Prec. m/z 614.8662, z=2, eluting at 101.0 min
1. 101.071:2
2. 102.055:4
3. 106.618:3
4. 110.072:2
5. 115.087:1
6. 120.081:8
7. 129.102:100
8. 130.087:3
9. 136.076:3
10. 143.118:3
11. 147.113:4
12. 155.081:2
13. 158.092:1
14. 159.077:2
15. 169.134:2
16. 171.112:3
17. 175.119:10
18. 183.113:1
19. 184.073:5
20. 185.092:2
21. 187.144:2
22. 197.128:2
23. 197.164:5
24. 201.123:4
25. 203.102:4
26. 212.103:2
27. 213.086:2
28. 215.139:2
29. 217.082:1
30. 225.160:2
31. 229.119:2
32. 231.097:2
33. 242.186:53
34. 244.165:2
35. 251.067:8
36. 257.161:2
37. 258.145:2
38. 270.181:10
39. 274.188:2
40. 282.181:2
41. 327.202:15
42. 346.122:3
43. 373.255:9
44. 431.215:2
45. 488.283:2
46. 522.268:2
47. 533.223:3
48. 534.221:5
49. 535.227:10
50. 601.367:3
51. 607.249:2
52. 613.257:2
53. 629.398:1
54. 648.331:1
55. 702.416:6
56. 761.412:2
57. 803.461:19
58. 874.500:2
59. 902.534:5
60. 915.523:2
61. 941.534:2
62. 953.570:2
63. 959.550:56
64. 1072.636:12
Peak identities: a_1 129.102, y_9 959.550, a_2 242.186, y_7 803.461, b_3 327.202, y_10 1072.636, y_1 175.119, b_2 270.181, y_3 373.255, y_6 702.416, y_8 902.534, int TT 203.102, int VT 201.123, int LG-CO 143.118, y_5 601.367, int LG 171.112, int TTLD 431.215, y_4 488.283, int TT-H2O 185.092, y_9-H2O 941.534, int TL 215.139, int GVT 258.145, y_2 274.188, int TL-H2O 197.128, int TL-CO 187.144, int LD 229.119, y_2-NH3 257.161, int VT-H2O 183.113, y_1-NH3 158.092
Proposed sequence: [Carbamidomethyl]-VLGVTTLDVVR
Conf.: good, 85%
Other possibilities: none close
Precursor error: -0.7 ppm | Bond coverage: 10 of 10 | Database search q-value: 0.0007 | From protein: Malate dehydrogenase (D9Q98_004174, A0A9D4TRC9) | Measured neutral mass: 1227.718 Da | Order not shown by the fragments: none

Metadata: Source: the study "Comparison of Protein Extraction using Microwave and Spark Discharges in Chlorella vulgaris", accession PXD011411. Derived from Chlorella vulgaris. Recorded for this sample: material: whole cells; treatment: spark discharge; extract: pellet; time: directly processed. Protein digestion was performed with trypsin. Spectra were acquired by HCD fragmentation; the instrument was Q Exactive.